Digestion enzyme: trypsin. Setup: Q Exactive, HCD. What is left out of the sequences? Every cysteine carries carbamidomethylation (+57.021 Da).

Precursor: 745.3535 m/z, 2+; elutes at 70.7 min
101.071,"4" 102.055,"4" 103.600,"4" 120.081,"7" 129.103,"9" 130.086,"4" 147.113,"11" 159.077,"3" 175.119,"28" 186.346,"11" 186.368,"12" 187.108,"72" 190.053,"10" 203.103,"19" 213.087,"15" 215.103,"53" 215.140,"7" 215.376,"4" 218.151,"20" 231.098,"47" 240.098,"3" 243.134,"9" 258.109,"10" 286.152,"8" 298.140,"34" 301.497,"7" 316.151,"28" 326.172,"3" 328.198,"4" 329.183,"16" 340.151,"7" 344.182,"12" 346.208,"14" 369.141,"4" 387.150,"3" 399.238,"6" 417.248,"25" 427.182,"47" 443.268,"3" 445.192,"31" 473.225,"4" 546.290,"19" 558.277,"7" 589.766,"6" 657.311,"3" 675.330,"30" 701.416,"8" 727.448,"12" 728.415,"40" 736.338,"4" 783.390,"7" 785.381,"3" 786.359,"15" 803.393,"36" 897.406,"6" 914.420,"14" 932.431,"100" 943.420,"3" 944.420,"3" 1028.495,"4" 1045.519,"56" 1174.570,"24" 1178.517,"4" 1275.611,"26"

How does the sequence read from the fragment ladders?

A precursor at m/z 745.3535 with charge 2+ means a neutral mass of 1488.692 Da.

y ladder, read from the C-terminal end, beginning with water plus a proton (19.018):
y1 147.113: +128.095 = K
y2 218.151: +71.038 = A
y3 346.208: +128.057 = Q
y4 417.248: +71.040 = A
y5 546.290: +129.042 = E
y6 675.330: +129.040 = E
y7 803.393: +128.063 = Q
y8 932.431: +129.038 = E
y9 1045.519: +113.088 = L/I
y10 1174.570: +129.051 = E
y11 1275.611: +101.041 = T
The last y ion falls 214.09 short of MH+, which corresponds to perhaps D + V (order unknown)

Start at 1.007 (a proton) and follow the b series from the N-terminus:
b2 215.103: +214.096 = perhaps D + V (order unknown)
b3 316.151: +101.048 = T
b4 445.192: +129.041 = E
b5 558.277: +113.085 = L/I
b ion 944.420: +386.143 = a stretch that the mass alone does not identify

The steps fix (214.096 Da)TELEQEEAQAK, where a mass stands for residues that they leave open. Mass does not tell L from I, so L stands for either.

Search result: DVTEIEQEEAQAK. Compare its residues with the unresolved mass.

214.096: DV, 214.095 by calculation
Peptide mass: 1488.694 Da (calculated).

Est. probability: 99%
Fragment annotation:
ion	m/z
y8	932.43
a2	187.11
y9	1045.52
b2	215.10
b4-18	427.18
TE internal	231.10
y7	803.39
b3-18	298.14
b4	445.19
y6	675.33
b3	316.15
y11	1275.61
y4	417.25
y10	1174.57
y2	218.15
y5	546.29
TE-28 internal	203.10
y3-17	329.18
y7-17	786.36
TE-18 internal	213.09
y8-18	914.42
y3	346.21
TEI internal	344.18
y1	147.11
EQ internal	258.11
EI internal	243.13
y1-18	129.10
b5	558.28
EI-28 internal	215.14
y4-18	399.24
y9-17	1028.50
immonium Q	101.07
y1-17	130.09
EQE-18 internal	369.14
immonium E	102.06
y3-18	328.20
TEIE internal	473.23
EQE internal	387.15
y7-18	785.38
TEI-18 internal	326.17
b8	944.42
EQ-18 internal	240.10